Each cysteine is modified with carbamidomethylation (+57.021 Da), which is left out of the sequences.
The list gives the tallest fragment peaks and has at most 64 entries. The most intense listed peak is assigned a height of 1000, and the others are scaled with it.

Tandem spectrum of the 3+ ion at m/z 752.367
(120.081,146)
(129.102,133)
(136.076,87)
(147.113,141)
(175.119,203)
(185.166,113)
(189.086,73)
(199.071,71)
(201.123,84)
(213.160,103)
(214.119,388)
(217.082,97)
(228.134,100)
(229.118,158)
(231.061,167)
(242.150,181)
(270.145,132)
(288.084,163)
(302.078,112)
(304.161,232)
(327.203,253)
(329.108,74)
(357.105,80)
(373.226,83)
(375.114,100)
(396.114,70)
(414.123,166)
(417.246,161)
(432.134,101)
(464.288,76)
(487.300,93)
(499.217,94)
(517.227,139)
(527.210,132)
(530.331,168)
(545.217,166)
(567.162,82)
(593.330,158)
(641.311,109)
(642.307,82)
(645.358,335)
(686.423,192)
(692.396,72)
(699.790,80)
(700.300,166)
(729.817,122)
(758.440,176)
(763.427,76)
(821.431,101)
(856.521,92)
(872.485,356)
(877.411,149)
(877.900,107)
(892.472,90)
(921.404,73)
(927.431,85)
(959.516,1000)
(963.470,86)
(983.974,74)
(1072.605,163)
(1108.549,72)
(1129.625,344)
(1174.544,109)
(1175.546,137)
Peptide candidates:
1. KMLPQYDEAATDEGIFLDAK, probability 90%
Modified residues: none | Elemental formula: C100H155N23O34S | Calculated monoisotopic mass: 2254.0828 Da | Intensity explained: 11% | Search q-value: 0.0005 | Observed mass: 2254.079 Da | Order not fixed by the main ion series: K1-L3, P4-A10, T11-D12, G14-I15, F16-A19
Fragment assignments: 147.113 [y1], 593.330 [y5], 763.427 [y7], 892.472 [y8], 1108.549 [y10], 373.226 [b3], 129.102 [y1-H2O], 201.123 [y2-NH3], 120.081 [F immonium], 136.076 [Y immonium]

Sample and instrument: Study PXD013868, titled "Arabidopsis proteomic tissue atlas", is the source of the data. The material is from Arabidopsis thaliana. Recorded for this sample: strain: Columbia-0; genotype: wild type. The sample was digested using trypsin. Precursors were fragmented using HCD; instrument: Q Exactive HF.